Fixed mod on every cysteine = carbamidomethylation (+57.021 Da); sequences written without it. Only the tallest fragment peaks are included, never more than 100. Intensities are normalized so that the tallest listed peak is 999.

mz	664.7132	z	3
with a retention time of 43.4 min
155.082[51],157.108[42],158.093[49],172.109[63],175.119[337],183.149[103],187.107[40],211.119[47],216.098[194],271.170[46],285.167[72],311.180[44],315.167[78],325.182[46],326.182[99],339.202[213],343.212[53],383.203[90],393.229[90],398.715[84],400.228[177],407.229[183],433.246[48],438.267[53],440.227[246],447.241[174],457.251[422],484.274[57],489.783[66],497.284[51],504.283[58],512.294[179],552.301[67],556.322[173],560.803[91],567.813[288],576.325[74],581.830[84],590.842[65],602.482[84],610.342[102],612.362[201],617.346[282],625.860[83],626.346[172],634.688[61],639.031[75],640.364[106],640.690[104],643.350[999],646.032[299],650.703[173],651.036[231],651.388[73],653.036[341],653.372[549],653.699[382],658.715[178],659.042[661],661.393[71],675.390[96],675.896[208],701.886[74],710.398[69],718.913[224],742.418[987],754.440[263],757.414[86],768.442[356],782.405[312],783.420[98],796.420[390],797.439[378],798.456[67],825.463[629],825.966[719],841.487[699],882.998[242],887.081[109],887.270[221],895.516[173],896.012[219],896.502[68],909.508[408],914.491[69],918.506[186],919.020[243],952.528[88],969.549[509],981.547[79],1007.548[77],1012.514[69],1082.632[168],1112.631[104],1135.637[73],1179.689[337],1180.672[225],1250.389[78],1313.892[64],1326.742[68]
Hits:
* GR[+14.0157]GGR[+14.0157]GPFPLQVVSVGGPAR: 0.90
Elemental formula: C88H146N30O23; Error: +0.0 ppm; Share of listed intensity explained: 61%; Bonds covered: 15 of 19; Measured neutral mass: 1991.118 Da
Annotated peaks:
m/z 175.119: y1
m/z 343.212: y3
m/z 172.109: y3²⁺
m/z 400.228: y4
m/z 457.251: y5
m/z 556.322: y6
m/z 643.350: y7
m/z 742.418: y8
m/z 841.487: y9
m/z 969.549: y10
m/z 1082.632: y11
m/z 1179.689: y12
m/z 1326.742: y13
m/z 825.966: y16²⁺
m/z 882.998: y18²⁺
m/z 285.167: b3
m/z 407.229: b8²⁺
m/z 512.294: b10²⁺
m/z 576.325: b11²⁺
m/z 625.860: b12²⁺
m/z 675.390: b13²⁺
m/z 718.913: b14²⁺
m/z 768.442: b15²⁺
m/z 825.463: b17²⁺
m/z 909.508: b19²⁺
m/z 157.108: y1-H2O
m/z 158.093: y1-NH3
m/z 326.182: y3-NH3
m/z 383.203: y4-NH3
m/z 440.227: y5-NH3
m/z 952.528: y10-NH3
m/z 581.830: y12-NH3²⁺
m/z 211.119: b2-NH3
m/z 552.301: b6-NH3
m/z 325.182: b7-NH3²⁺
m/z 796.420: b8-NH3
m/z 398.715: b8-NH3²⁺
m/z 447.241: b9-NH3²⁺
m/z 567.813: b11-NH3²⁺
m/z 617.346: b12-NH3²⁺
m/z 710.398: b14-NH3²⁺
m/z 658.715: precursor-H2O³⁺
m/z 659.042: precursor-NH3³⁺
m/z 155.082: int. GP
m/z 187.107: int. VS
m/z 339.202: int. PLQ
m/z 438.267: int. PLQV

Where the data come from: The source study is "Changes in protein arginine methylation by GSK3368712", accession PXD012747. The sample analysed here came from Homo sapiens. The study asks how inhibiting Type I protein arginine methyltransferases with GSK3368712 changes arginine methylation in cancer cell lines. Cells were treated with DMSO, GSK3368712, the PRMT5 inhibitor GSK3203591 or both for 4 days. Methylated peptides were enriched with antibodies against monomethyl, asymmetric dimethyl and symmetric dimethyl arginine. Digestion enzyme: trypsin. For these spectra the fragmentation method was HCD.